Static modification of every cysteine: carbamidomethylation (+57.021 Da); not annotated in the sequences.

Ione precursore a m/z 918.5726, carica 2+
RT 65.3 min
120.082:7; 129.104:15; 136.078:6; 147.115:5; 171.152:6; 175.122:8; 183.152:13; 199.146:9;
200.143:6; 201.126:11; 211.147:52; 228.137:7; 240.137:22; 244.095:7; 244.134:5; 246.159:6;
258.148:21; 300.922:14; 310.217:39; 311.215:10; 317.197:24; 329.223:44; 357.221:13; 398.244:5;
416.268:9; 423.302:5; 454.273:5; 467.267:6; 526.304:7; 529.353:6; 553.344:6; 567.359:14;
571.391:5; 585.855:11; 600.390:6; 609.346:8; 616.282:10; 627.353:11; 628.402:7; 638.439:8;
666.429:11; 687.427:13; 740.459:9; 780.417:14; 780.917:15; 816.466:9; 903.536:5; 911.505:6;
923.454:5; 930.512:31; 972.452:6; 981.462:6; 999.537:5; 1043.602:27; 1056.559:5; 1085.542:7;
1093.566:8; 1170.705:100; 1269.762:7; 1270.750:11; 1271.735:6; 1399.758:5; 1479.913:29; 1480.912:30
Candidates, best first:
- LSGVPLVPAVFQGPLTIK [0.90]
Mods: none; Calculated monoisotopic mass: 1835.0921 Da; Cleavages seen: 9 of 17; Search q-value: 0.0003; Measured neutral mass: 1835.131 Da; Order not shown by the fragments: L1-S2, P8-V10, F11-G13, P14-I17
Annotated peaks:
120.082:7 [immonium F]; 129.104:15 [y1-H2O]; 136.078:6 [n/a]; 147.115:5 [y1]; 171.152:6 [n/a]; 175.122:8 [n/a]; 183.152:13 [n/a]; 199.146:9 [n/a];
200.143:6 [n/a]; 201.126:11 [b2]; 211.147:52 [n/a]; 228.137:7 [n/a]; 240.137:22 [b3-H2O]; 244.095:7 [n/a]; 244.134:5 [SGV internal]; 246.159:6 [n/a];
258.148:21 [b3]; 300.922:14 [n/a]; 310.217:39 [VPL internal]; 311.215:10 [n/a]; 317.197:24 [n/a]; 329.223:44 [a4]; 357.221:13 [b4]; 398.244:5 [n/a];
416.268:9 [n/a]; 423.302:5 [n/a]; 454.273:5 [b5]; 467.267:6 [n/a]; 526.304:7 [n/a]; 529.353:6 [n/a]; 553.344:6 [n/a]; 567.359:14 [b6];
571.391:5 [y5]; 585.855:11 [y11^2]; 600.390:6 [n/a]; 609.346:8 [n/a]; 616.282:10 [n/a]; 627.353:11 [n/a]; 628.402:7 [n/a]; 638.439:8 [n/a];
666.429:11 [b7]; 687.427:13 [n/a]; 740.459:9 [y14^2]; 780.417:14 [n/a]; 780.917:15 [n/a]; 816.466:9 [n/a]; 903.536:5 [y8]; 911.505:6 [n/a];
923.454:5 [n/a]; 930.512:31 [n/a]; 972.452:6 [n/a]; 981.462:6 [n/a]; 999.537:5 [n/a]; 1043.602:27 [n/a]; 1056.559:5 [n/a]; 1085.542:7 [n/a];
1093.566:8 [n/a]; 1170.705:100 [y11]; 1269.762:7 [y12]; 1270.750:11 [n/a]; 1271.735:6 [n/a]; 1399.758:5 [n/a]; 1479.913:29 [y14]; 1480.912:30 [y14+i]
Further peaks fit a co-eluting peptide: VVAQQTPGFAGADLENLLNESALVAAR, charge 3, m/z 918.84; its peaks: y1 175.122, b2 199.146, y2 246.159, y3 317.197, b4 398.244, y4 416.268, b5 526.304, y5 529.353, y6 600.390, b6 627.353, y7 687.427, y8 816.466, y9 930.512, b10 999.537, y10 1043.602, b11 1056.559

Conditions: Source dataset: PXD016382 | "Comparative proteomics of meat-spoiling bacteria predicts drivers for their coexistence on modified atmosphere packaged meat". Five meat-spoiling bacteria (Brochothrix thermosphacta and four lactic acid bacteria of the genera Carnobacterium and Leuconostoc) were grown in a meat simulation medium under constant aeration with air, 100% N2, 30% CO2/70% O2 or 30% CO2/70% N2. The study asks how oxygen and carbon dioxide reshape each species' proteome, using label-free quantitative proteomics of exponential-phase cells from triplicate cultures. The sample: material: bacterial cells; medium: meat simulation medium; time: exponential growth phase. The protease used was trypsin. Instrument used: Q Exactive HF-X. Fragmentation used: HCD.